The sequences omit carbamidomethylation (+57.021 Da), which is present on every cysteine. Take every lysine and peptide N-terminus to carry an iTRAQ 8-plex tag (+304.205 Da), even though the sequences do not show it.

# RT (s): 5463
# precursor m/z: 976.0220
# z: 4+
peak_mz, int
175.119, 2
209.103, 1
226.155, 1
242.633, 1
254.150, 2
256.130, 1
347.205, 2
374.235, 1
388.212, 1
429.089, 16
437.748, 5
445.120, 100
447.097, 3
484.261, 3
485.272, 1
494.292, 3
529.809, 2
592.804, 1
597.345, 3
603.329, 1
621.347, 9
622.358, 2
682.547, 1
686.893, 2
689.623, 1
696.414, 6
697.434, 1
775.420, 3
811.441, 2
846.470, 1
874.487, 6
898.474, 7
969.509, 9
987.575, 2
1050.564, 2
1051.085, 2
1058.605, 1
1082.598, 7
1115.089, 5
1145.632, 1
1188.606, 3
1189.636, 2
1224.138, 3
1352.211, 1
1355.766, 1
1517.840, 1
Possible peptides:
#1 STQPGVIASQVLDLRDDEFAVSSVLASDVIHATR	confident
PTMs: only the fixed ones
Formula: C162[13C]7H278N47[15N]O57
Error: +1.4 ppm
Matched intensity: 36%
Protein: Serine/threonine-protein kinase MRCK beta (Cdc42bpb, Q7TT49)
Measured neutral mass: 3900.059 Da
Matched peaks: 175.119 y1; 242.633 y4^2+; 254.150 internal-PGV; 347.205 y3; 484.261 y4; 485.272 y9^2+; 597.345 y5; 603.329 b3-H2O; 621.347 b3; 622.358 b3 iso1; 696.414 y6; 775.420 b5; 811.441 y7; 874.487 b6; 898.474 y8; 969.509 y9; 987.575 b7; 1050.564 b17^2+; 1058.605 b8; 1082.598 y10; 1115.089 b18^2+; 1145.632 b9; 1188.606 b19^2+; 1224.138 b20^2+; 1352.211 b23-NH3^2+

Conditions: The sample originates from Rattus rattus. Protease for the digest: trypsin. Fragmentation: HCD; instrument: LTQ Orbitrap Velos.